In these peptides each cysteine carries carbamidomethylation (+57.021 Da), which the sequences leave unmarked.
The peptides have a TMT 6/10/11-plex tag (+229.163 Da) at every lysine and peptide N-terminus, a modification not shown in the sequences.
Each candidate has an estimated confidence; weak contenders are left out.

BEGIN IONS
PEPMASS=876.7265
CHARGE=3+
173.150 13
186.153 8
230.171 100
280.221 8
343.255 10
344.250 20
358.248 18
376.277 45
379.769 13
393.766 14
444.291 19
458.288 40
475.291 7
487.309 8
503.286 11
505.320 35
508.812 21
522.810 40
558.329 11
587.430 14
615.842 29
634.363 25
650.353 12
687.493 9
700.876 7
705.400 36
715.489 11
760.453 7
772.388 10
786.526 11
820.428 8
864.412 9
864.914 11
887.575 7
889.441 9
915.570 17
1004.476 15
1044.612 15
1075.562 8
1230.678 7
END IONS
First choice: KGAAEEADS[Phospho]EDS[Phospho]DAEEK
Confidence in the match: 0.99
Chemical formula: C93[13C]12H171N22[15N]3O48P2; Error: +3.0 ppm; Share of listed intensity explained: 76%; Taxon: Mus musculus
Peaks accounted for:
- 376.277: y1
- 505.320: y2
- 634.363: y3
- 705.400: y4
- 820.428: y5
- 587.430: b1
- 715.489: b3
- 358.248: b3 2+
- 786.526: b4
- 393.766: b4 2+
- 915.570: b5
- 458.288: b5 2+
- 1044.612: b6
- 522.810: b6 2+
- 558.329: b7 2+
- 1230.678: b8
- 615.842: b8 2+
- 487.309: y2-H2O
- 889.441: y6-H3PO4
- 1004.476: y7-H3PO4
- 650.353: b9-H3PO4 2+
- 772.388: b11-H3PO4 2+
- 687.493: a3
- 887.575: a5
- 230.171: tag ion

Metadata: The analysed material came from Mus musculus.